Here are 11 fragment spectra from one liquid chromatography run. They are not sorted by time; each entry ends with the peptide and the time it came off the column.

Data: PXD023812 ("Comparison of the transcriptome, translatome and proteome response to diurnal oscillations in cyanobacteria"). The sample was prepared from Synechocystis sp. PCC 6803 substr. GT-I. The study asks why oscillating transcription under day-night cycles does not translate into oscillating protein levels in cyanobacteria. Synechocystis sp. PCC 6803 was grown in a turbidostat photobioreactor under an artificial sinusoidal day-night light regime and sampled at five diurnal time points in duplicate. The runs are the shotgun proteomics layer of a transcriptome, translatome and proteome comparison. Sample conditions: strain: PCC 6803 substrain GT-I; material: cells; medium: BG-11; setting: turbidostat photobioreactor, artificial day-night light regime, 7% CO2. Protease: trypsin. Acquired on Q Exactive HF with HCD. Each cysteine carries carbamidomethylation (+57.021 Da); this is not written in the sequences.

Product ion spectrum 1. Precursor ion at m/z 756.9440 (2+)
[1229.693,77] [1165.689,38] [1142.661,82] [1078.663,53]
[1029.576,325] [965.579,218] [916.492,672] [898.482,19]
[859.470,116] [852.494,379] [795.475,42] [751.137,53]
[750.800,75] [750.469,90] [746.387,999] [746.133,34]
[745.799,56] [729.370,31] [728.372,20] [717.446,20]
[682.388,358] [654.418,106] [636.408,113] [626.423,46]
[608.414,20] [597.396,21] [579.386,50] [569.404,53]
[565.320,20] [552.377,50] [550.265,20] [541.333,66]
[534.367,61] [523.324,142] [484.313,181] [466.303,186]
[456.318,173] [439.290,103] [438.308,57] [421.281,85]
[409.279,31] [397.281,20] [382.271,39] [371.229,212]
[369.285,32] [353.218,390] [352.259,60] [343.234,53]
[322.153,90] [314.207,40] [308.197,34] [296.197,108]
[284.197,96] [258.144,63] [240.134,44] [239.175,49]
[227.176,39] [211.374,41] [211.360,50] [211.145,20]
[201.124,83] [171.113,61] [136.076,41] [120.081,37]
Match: LGLSLLGIPVLDRM[Oxidation]
Confidence in the match: 0.99
Peaks accounted for: b2 171.113, int(LS) 201.124, int(IP) 211.145, int(LL) 227.176, int(GLS-H2O) 240.134, int(GLS) 258.144, b3 284.197, int(LSL-H2O) 296.197, int(LSL) 314.207, y2 322.153, a4 343.234, b4-H2O 353.218, b4 371.229, int(LLGI) 397.281, a5 456.318, b5-H2O 466.303, b5 484.313, y4 550.265, a6 569.404, b6-H2O 579.386, b6 597.396, a7 626.423, b7-H2O 636.408, b7 654.418, y6-CH4SO 682.388, y6-H2O 728.372, y6 746.387, y7-CH4SO 795.475, y8-CH4SO 852.494, y7 859.470, y8-H2O 898.482, y8 916.492, y9-CH4SO 965.579, y9 1029.576, y10-CH4SO 1078.663, y10 1142.661, y11-CH4SO 1165.689, y11 1229.693
tR = 68.6 min

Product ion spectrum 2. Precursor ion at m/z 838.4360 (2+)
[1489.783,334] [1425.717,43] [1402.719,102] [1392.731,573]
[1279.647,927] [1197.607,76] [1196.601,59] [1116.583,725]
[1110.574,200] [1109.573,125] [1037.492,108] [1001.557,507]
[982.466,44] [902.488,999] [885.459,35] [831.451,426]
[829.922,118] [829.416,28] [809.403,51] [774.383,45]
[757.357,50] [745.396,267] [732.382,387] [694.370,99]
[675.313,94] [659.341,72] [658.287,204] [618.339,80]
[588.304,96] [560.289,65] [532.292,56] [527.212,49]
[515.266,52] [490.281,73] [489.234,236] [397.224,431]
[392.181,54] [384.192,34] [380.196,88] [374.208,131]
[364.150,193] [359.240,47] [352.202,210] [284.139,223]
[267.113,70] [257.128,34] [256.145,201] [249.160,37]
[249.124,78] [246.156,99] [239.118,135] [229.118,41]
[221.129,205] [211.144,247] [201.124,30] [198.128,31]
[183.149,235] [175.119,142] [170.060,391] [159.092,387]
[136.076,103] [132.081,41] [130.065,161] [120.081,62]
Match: WPLYDVAVNQMIAR
Confidence in the match: 0.99
Peaks accounted for: immonium Y 136.076, immonium W 159.092, y1 175.119, int(PL-CO) 183.149, int(PL) 211.144, y2 246.156, a2 256.145, b2 284.139, y3 359.240, int(PLY) 374.208, int(LYD) 392.181, b3 397.224, int(PLYD) 489.234, y4 490.281, a4 532.292, b4 560.289, int(PLYDV) 588.304, y5 618.339, int(PLYDVA) 659.341, b5 675.313, y6 732.382, y13++ 745.396, b6 774.383, precursor-NH3++ 829.922, y7 831.451, y8-NH3 885.459, y8 902.488, y9 1001.557, y10 1116.583, y11 1279.647, y12 1392.731, y13 1489.783
tR = 58.3 min

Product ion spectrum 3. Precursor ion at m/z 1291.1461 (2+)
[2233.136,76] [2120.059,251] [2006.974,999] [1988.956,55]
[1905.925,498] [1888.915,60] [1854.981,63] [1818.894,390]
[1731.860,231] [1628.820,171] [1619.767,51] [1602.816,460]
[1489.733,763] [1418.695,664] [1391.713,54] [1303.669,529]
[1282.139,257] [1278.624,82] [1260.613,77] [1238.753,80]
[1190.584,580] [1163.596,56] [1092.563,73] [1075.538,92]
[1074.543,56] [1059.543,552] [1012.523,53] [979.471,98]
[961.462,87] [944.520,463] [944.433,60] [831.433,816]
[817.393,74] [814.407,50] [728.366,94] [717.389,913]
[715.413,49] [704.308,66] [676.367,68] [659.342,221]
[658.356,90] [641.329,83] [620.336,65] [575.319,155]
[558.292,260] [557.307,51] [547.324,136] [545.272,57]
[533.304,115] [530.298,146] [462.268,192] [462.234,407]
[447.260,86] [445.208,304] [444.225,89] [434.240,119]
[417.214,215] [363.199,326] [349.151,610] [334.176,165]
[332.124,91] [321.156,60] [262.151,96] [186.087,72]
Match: QGYLITSSELADLMDINPSAVTSR
Confidence in the match: 0.99
Peaks accounted for: b2 186.087, y2 262.151, a3 321.156, b3-NH3 332.124, int(GYL) 334.176, b3 349.151, y3 363.199, a4 434.240, b4-H2O 444.225, b4-NH3 445.208, int(GYLI) 447.260, b4 462.234, y4 462.268, y5 533.304, a5 547.324, b5-H2O 557.307, b5-NH3 558.292, b5 575.319, y6 620.336, b6-H2O 658.356, b6-NH3 659.342, b6 676.367, y7 717.389, y8-NH3 814.407, y8 831.433, y9 944.520, b9-H2O 961.462, b9 979.471, y10 1059.543, b10-H2O 1074.543, b10-NH3 1075.538, b10 1092.563, b11 1163.596, y11 1190.584, b12-H2O 1260.613, b12 1278.624, precursor-H2O++ 1282.139, y12 1303.669, b13 1391.713, y13 1418.695, y14 1489.733, y15 1602.816, b15-H2O 1619.767, y16 1731.860, y17 1818.894, y18 1905.925, y19-H2O 1988.956, y19 2006.974, y21 2233.136
tR = 67.4 min

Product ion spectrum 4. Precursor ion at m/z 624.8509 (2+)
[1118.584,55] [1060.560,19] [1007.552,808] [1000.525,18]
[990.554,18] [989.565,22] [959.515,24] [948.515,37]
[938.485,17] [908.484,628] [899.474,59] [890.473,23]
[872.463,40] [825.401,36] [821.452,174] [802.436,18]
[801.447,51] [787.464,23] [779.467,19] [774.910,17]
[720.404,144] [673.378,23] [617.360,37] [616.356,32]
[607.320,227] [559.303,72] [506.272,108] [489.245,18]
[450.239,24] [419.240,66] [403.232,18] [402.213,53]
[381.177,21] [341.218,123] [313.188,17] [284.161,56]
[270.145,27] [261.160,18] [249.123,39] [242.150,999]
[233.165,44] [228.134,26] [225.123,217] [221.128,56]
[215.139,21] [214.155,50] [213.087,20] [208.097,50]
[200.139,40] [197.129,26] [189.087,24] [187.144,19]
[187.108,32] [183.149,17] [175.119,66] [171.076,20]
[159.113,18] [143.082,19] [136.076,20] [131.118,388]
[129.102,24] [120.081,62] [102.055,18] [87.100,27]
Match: LQVSTLTSPFR
Confidence in the match: 0.99
Peaks accounted for: immonium F 120.081, int(VS-CO) 159.113, int(ST-H2O) 171.076, y1 175.119, int(VS) 187.108, int(TL-CO) 187.144, int(ST) 189.087, int(TL-H2O) 197.129, int(QV-CO) 200.139, a2 214.155, int(TL) 215.139, b2-NH3 225.123, int(QV) 228.134, b2 242.150, b3 341.218, y3-NH3 402.213, y3 419.240, y4-NH3 489.245, y4 506.272, y10-H2O++ 559.303, y5 607.320, y6 720.404, y7 821.452, y8-H2O 890.473, y8 908.484, y9 1007.552, y10-NH3 1118.584
tR = 45.5 min

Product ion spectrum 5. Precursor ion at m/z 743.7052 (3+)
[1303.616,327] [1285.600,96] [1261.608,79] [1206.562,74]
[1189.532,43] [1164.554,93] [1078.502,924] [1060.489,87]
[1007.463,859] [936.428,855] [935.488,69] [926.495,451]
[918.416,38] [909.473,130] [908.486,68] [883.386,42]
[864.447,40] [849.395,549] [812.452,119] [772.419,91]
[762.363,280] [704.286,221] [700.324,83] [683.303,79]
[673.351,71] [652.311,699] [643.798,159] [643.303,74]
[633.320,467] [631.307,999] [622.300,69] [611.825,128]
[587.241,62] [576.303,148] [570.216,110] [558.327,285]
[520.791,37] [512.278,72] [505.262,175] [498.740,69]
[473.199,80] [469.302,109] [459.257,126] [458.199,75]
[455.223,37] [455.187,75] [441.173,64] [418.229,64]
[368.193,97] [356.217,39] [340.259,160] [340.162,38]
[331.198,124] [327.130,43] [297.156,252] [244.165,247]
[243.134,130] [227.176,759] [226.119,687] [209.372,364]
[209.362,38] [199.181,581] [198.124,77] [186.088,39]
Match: LLIEGTNANPQAASSEGASSSPK
Confidence in the match: 0.99
Peaks accounted for: int(NA) 186.088, int(PQ-CO) 198.124, a2 199.181, int(PQ) 226.119, b2 227.176, int(IE) 243.134, y2 244.165, int(PQA) 297.156, y3 331.198, int(NPQ) 340.162, b3 340.259, int(LIE) 356.217, int(PQAA) 368.193, y4 418.229, int(PQAAS) 455.223, b4 469.302, y5 505.262, y6 576.303, y7 633.320, y14-H2O++ 643.303, y14-NH3++ 643.798, y14++ 652.311, y15-H2O++ 700.324, y8 762.363, b8 812.452, y9 849.395, b9-H2O 908.486, b9-NH3 909.473, y10-H2O 918.416, b9 926.495, y10 936.428, y11 1007.463, y12-H2O 1060.489, y12 1078.502, y13-NH3 1189.532, y13 1206.562, y14-H2O 1285.600, y14 1303.616
tR = 34.1 min

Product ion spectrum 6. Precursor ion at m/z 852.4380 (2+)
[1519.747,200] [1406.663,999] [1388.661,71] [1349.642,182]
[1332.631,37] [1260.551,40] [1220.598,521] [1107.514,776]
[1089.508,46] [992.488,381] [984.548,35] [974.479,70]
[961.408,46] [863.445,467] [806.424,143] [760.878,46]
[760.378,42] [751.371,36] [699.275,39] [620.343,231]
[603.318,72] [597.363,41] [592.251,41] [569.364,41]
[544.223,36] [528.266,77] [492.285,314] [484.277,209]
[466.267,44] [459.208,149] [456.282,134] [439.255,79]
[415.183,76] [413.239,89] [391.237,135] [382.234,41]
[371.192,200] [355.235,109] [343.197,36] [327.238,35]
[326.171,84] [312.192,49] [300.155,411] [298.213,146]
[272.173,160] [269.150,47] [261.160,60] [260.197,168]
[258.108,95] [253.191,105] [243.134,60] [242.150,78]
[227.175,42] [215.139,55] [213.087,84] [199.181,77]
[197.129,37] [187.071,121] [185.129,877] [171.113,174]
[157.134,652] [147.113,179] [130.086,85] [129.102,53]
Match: ALIGELDEGWQTMLK
Confidence in the match: 0.99
Peaks accounted for: y1-H2O 129.102, y1-NH3 130.086, y1 147.113, a2 157.134, int(IG) 171.113, b2 185.129, int(GE) 187.071, int(LI-CO) 199.181, int(EL-CO) 215.139, int(LI) 227.175, int(EL) 243.134, y2 260.197, b3 298.213, int(IGE) 300.155, a4 327.238, b4 355.235, y3 391.237, int(LIGE) 413.239, int(GELD) 415.183, a5 456.282, b5-H2O 466.267, b5 484.277, y4 492.285, a6 569.364, b6 597.363, y5-NH3 603.318, y5 620.343, y13-H2O++ 751.371, y13++ 760.378, y13++ isotope 760.878, y6 806.424, y7 863.445, y8-H2O 974.479, y8 992.488, y9-H2O 1089.508, y9 1107.514, y10 1220.598, y11 1349.642, y12-H2O 1388.661, y12 1406.663, y13 1519.747
tR = 61.4 min

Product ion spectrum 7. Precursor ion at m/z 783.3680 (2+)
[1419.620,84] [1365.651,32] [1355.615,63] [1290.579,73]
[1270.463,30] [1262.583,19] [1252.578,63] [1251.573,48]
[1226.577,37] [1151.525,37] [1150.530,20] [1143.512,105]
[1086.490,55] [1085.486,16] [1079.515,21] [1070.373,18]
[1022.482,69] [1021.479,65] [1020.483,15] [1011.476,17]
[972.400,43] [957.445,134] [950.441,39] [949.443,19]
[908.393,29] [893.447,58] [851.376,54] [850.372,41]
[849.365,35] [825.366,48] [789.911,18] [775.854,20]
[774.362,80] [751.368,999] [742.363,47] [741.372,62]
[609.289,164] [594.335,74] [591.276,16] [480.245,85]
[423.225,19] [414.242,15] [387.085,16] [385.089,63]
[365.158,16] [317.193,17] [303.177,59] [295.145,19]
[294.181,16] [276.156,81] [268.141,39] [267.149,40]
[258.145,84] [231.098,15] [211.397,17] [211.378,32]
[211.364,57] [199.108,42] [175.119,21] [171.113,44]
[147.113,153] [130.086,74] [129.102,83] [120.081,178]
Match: [Gln->pyro-Glu]-QRNVLM[Oxidation]TDEGFEK
Confidence in the match: 0.99
Peaks accounted for: immonium F 120.081, y1-H2O 129.102, y1-NH3 130.086, y1 147.113, y2-H2O 258.145, b2 268.141, y2 276.156, b3-NH3 365.158, y3 423.225, y4 480.245, y5-H2O 591.276, b5 594.335, y5 609.289, b6 741.372, precursor-CH4SO++ 751.368, precursor-H2O++ 774.362, y7 825.366, b8-CH4SO 893.447, b8 957.445, y8 972.400, y9-CH4SO 1021.479, y9-CH4SO isotope 1022.482, b10-CH4SO 1079.515, y9 1085.486, b9 1086.490, b10 1143.512, b11-CH4SO 1226.577, a11 1262.583, b11 1290.579, b12 1419.620
tR = 35.8 min

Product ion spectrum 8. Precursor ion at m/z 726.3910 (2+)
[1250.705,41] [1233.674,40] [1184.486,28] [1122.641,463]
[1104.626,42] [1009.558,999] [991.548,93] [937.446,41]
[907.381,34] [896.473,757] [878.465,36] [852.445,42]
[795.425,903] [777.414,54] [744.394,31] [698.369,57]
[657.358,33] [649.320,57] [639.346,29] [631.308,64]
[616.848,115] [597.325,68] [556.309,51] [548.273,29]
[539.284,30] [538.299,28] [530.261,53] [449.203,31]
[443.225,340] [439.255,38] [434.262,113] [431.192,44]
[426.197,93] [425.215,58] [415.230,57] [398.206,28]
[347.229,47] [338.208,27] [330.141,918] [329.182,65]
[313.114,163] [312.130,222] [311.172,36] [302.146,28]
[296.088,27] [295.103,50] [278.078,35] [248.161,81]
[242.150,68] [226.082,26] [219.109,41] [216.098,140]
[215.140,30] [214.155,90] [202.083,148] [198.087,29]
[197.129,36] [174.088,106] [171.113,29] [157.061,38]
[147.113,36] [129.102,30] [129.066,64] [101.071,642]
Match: NSQILTPTYSVTK
Confidence in the match: 0.99
Peaks accounted for: immonium Q 101.071, y1-H2O 129.102, y1 147.113, a2 174.088, int(LT-H2O) 197.129, int(SQ-H2O) 198.087, b2 202.083, int(QI-CO) 214.155, int(LT) 215.140, int(SQ) 216.098, int(QI) 242.150, y2 248.161, a3 302.146, int(SQI-H2O) 311.172, b3-H2O 312.130, b3-NH3 313.114, int(SQI) 329.182, b3 330.141, y3 347.229, a4 415.230, b4-H2O 425.215, b4-NH3 426.197, y4 434.262, b4 443.225, int(PTYS) 449.203, b5-H2O 538.299, b5-NH3 539.284, int(PTYSV) 548.273, b5 556.309, y5 597.325, y11-H2O++ 616.848, b6-H2O 639.346, int(PTYSVT) 649.320, b6 657.358, y6 698.369, y7-H2O 777.414, y7 795.425, y8-H2O 878.465, y8 896.473, y9-H2O 991.548, y9 1009.558, y10-H2O 1104.626, y10 1122.641, y11-NH3 1233.674, y11 1250.705
tR = 36.5 min

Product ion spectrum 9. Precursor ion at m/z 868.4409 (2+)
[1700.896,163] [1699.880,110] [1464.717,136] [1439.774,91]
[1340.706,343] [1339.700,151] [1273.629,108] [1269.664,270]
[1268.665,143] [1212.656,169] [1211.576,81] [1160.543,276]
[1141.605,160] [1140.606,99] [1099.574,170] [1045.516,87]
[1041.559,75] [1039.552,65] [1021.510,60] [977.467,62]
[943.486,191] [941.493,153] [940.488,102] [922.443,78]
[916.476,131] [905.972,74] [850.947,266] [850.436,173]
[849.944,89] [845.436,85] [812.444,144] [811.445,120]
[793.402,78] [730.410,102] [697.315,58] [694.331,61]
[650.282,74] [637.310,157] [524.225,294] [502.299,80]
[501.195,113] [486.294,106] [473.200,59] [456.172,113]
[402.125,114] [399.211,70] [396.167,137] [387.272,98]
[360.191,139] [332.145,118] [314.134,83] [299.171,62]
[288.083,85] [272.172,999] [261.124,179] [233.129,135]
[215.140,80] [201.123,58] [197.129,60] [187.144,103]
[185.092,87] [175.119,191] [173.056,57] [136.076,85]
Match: [Gln->pyro-Glu]-QFHQLGVEVLGSADPR
Confidence in the match: 0.99
Peaks accounted for: y1 175.119, y2 272.172, int(QLG) 299.171, b3 396.167, y8-NH3++ 399.211, b4 524.225, b5 637.310, b6 694.331, b7 793.402, b8 922.443, y9 943.486, b9 1021.510, y11 1099.574, y12 1212.656, y13 1340.706, b14 1464.717
tR = 52.3 min

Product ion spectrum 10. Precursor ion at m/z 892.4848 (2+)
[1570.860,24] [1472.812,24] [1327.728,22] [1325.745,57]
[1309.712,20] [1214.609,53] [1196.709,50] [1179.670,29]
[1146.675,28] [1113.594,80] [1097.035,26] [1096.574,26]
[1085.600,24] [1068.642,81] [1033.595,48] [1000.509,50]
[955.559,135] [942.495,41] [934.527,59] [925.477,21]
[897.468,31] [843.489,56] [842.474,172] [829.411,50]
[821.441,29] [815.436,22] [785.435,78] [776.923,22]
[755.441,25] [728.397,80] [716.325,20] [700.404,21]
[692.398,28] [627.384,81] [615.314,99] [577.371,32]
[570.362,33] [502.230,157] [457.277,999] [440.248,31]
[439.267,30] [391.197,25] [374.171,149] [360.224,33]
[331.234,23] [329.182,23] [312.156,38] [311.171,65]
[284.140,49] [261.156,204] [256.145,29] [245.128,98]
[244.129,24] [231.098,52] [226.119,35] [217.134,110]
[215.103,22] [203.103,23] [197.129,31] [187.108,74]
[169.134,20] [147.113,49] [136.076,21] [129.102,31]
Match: DVPFEQLLSQGIPVNK
Confidence in the match: 0.99
Peaks accounted for: y1-H2O 129.102, y1 147.113, int(VP-CO) 169.134, a2 187.108, int(VP) 197.129, b2 215.103, int(PF-CO) 217.134, y2-NH3 244.129, int(PF) 245.128, y2 261.156, int(PVN) 311.171, b3 312.156, int(LSQ) 329.182, y3 360.224, int(PFE) 374.171, y4-H2O 439.267, y4-NH3 440.248, y4 457.277, int(PFEQ) 502.230, y5 570.362, int(PFEQL) 615.314, y6 627.384, b6 716.325, y13-NH3++ 728.397, y7 755.441, y14-NH3++ 776.923, y14++ 785.435, b7 829.411, y8 842.474, b8 942.495, y9 955.559, y10 1068.642, y11-NH3 1179.670, y11 1196.709, b11 1214.609, y12 1325.745, y13 1472.812
tR = 65.2 min

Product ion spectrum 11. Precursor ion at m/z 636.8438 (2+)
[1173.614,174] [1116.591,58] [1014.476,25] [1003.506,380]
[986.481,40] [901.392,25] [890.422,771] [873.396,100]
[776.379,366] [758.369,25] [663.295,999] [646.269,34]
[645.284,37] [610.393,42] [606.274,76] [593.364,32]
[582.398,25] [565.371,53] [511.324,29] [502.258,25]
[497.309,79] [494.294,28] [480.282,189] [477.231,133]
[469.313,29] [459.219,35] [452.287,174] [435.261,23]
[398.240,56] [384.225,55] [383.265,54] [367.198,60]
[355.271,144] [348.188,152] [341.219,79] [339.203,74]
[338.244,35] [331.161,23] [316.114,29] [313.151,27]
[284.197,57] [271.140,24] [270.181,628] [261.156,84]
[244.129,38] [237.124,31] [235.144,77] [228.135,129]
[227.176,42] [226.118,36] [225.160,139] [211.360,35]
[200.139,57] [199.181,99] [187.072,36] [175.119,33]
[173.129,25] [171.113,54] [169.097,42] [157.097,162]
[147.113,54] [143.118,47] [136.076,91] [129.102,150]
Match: VGLLNIGEESNK
Confidence in the match: 0.99
Peaks accounted for: a2 129.102, int(GL-CO) 143.118, y1 147.113, b2 157.097, int(GL) 171.113, int(GE) 187.072, int(LL-CO) 199.181, int(LN-CO) 200.139, int(LL) 227.176, int(LN) 228.135, y2-NH3 244.129, y2 261.156, b3 270.181, int(GLL) 284.197, int(GEE) 316.114, y3-NH3 331.161, int(LLN) 341.219, y3 348.188, a4 355.271, b4 383.265, int(GLLN) 398.240, y4-H2O 459.219, a5 469.313, y4 477.231, b5-NH3 480.282, b5 497.309, y9++ 502.258, a6 582.398, b6-NH3 593.364, y5 606.274, b6 610.393, y6-H2O 645.284, y6-NH3 646.269, y6 663.295, y7-H2O 758.369, y7 776.379, y8-NH3 873.396, y8 890.422, y9-NH3 986.481, y9 1003.506, y10 1116.591, y11 1173.614
tR = 42.0 min